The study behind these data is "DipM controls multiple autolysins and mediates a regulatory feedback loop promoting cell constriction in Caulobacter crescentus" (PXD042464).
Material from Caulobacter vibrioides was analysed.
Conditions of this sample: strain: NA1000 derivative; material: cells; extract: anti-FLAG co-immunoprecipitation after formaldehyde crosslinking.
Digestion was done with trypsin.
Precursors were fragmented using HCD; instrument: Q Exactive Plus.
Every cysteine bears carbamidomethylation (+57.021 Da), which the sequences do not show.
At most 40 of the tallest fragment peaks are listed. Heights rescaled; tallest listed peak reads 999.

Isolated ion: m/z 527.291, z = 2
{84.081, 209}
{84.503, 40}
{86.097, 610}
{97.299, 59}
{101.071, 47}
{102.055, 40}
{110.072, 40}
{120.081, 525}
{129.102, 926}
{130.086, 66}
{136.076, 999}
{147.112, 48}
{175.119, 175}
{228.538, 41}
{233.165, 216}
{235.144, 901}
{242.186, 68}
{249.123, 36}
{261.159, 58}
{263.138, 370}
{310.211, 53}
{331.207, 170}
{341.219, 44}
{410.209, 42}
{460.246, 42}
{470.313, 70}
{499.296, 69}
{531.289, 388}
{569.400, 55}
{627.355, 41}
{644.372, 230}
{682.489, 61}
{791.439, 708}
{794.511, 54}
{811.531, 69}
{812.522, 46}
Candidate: YVFIAEGVR, 0.99
Theoretical neutral mass: 1052.5655 Da
Intensity explained: 72%
Backbone bonds with an ion: 6 of 8
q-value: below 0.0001
Source protein: Electron transfer flavoprotein-ubiquinone oxidoreductase (fzeA, A0A0H3C7Z9)
Residues: 185-193
Order not shown by the fragments: Y1-V2, G7-V8
Identified fragments: 175.12 = y1, 331.21 = y3, 460.25 = y4, 531.29 = y5, 644.37 = y6, 791.44 = y7, 263.14 = b2, 410.21 = b3, 235.14 = a2, 233.17 = int. FI-CO, 261.16 = int. FI, 86.10 = immonium L/I, 102.06 = immonium E, 120.08 = immonium F, 136.08 = immonium Y